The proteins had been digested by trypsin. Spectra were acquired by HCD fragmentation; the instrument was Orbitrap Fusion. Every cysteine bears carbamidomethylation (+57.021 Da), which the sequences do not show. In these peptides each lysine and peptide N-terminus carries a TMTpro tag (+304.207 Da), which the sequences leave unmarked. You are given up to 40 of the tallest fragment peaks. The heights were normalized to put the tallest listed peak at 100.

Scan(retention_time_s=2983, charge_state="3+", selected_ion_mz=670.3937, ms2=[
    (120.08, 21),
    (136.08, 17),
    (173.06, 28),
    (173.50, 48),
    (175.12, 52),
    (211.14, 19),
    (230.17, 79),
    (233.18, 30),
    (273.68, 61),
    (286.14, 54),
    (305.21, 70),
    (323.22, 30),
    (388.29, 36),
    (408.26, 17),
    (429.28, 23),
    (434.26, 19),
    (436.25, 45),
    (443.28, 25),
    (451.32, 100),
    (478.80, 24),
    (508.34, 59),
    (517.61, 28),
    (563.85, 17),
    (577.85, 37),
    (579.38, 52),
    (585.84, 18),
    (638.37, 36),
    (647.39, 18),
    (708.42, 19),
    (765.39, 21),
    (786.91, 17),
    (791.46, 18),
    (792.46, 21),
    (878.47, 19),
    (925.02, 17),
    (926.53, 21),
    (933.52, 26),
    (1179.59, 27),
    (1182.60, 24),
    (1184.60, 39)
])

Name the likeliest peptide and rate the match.
REPVVAPTFEAGK [0.99]

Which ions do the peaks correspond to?
451.32 -> y1; 305.21 -> whole tag; 508.34 -> y2; 579.38 -> y3; 577.85 -> b8++; 443.28 -> b5++; 478.80 -> b6++; 120.08 -> F immonium; 708.42 -> y4

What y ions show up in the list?
y1, y2, y3 and y4.

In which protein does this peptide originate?
Protein BEX1 (Bex1, Q3MKQ2), residues 33 to 45.

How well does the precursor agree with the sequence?
The calculated m/z equals 670.3940; accordingly, the error equals -0.5 ppm.